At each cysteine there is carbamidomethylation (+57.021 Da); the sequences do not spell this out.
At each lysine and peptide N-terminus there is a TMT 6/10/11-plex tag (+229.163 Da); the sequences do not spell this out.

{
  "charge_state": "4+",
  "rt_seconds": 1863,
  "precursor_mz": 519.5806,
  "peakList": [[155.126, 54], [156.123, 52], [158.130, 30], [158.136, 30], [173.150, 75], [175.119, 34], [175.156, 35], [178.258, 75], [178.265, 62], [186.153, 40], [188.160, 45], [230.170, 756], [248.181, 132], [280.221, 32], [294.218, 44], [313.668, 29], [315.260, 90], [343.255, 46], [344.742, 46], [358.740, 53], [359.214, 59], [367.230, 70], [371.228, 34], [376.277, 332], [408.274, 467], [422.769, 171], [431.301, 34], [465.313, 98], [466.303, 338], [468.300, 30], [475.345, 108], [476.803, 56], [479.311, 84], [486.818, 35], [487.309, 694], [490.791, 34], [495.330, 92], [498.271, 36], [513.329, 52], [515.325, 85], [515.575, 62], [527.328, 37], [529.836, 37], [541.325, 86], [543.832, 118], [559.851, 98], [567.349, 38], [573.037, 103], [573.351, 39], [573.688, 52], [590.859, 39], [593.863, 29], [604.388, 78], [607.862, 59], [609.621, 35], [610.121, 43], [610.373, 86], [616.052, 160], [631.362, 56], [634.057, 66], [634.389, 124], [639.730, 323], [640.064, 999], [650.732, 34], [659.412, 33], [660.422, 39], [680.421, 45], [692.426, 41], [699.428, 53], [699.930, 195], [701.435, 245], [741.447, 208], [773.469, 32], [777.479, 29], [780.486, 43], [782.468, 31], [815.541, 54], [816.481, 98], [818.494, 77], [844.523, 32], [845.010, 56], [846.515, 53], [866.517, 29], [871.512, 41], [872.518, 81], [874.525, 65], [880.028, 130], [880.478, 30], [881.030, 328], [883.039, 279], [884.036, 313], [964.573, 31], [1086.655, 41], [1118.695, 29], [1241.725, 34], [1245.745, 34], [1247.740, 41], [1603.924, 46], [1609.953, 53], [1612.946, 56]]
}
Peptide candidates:
1) EKQIEQQKK, 90%
Molecular formula: C81[13C]16H167N19[15N]4O25
Precursor error: +0.5 ppm
Bonds covered: 7 of 8
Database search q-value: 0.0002
Precursor neutral mass: 2074.293 Da
Order not shown by the fragments: Q7-K8
Peak labels: y(1) = 376.277, y(3)^2 = 431.301, y(4)^2 = 495.330, y(5) = 1118.695, y(5)^2 = 559.851, y(7)^2 = 680.421, y(8)^3 = 573.037, b(1) = 359.214, b(2)^2 = 358.740, b(3) = 844.523, b(3)^2 = 422.769, b(4)^2 = 479.311, b(5) = 1086.655, b(5)^2 = 543.832, b(6)^2 = 607.862, b(8)^3 = 567.349, y(4)-NH3^2 = 486.818, prec-NH3^4 = 515.325, tag ion = 230.170, prec-NH3^4 iso1 = 515.575

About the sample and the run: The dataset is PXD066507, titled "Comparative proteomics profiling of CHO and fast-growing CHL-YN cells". Sample: Cricetulus griseus. Recorded for this sample: tmt channels: CHO-K1-IgG cells, CHL-YN-IgG cells, lung tissue (triplicates); fraction: 12. Digestion was done with trypsin. For these measurements the instrument was Orbitrap Fusion Lumos and fragmentation was done by HCD.